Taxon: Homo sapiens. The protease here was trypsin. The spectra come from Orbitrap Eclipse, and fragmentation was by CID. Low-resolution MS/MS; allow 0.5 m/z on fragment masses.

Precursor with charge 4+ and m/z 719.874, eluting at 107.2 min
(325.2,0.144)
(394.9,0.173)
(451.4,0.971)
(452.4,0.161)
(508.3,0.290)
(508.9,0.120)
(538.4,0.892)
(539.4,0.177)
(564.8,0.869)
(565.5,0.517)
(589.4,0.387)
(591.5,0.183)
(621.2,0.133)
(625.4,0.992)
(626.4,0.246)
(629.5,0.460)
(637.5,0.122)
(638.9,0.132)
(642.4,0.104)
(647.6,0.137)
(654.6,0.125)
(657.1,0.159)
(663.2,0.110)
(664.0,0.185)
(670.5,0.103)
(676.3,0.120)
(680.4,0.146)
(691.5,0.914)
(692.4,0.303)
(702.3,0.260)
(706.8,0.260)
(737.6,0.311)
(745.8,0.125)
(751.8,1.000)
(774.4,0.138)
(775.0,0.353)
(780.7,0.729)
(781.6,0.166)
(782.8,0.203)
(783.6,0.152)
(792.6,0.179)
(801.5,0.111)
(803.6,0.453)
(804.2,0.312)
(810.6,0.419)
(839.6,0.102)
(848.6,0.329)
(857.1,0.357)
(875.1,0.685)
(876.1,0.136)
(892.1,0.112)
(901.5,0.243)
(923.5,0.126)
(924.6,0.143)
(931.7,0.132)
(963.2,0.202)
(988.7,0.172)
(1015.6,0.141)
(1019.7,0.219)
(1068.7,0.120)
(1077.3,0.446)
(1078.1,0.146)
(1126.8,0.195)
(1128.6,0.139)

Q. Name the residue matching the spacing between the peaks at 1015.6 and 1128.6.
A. The two peaks differ by 113.0; this matches leucine or isoleucine (L/I), residue mass 113.1.

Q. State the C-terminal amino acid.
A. K, that is, lysine.

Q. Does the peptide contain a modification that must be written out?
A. Yes: a TMTpro tag on the N-terminus, carbamidomethylation on C10 and a TMTpro tag on K20.

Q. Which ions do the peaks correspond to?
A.
| m/z | ion |
|---|---|
| 451.4 | y1 |
| 452.4 | y1 isotope |
| 538.4 | y2 |
| 539.4 | y2 isotope |
| 591.5 | y8 2+ |
| 625.4 | y3 |
| 626.4 | y3 isotope |
| 657.1 | y9 2+ |
| 691.5 | b4 |
| 692.4 | b4 isotope |
| 810.6 | y11 2+ |
| 839.6 | y5 or b12-H2O 2+ |
| 848.6 | b12 2+ |
| 875.1 | y12 2+ |
| 901.5 | b6 |
| 931.7 | y13 2+ |
| 963.2 | b14 2+ |
| 988.7 | y14 2+ |
| 1015.6 | b7 |
| 1019.7 | b15 2+ |
| 1077.3 | b16 2+ |
| 1126.8 | b17 2+ |
| 1128.6 | b8 |

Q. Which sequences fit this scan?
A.
#1 [TMTpro]-ASDLPLNIEC[Carbamidomethyl]FMNDLDVSSK[TMTpro] | 0.99

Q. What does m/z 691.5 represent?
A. You are looking at b4 at m/z 691.5, which corresponds to the first 4 residues (ASDL), charge 1+.

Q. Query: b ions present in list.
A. b4, b6, b7, b8, b12, b14, b15, b16 and b17.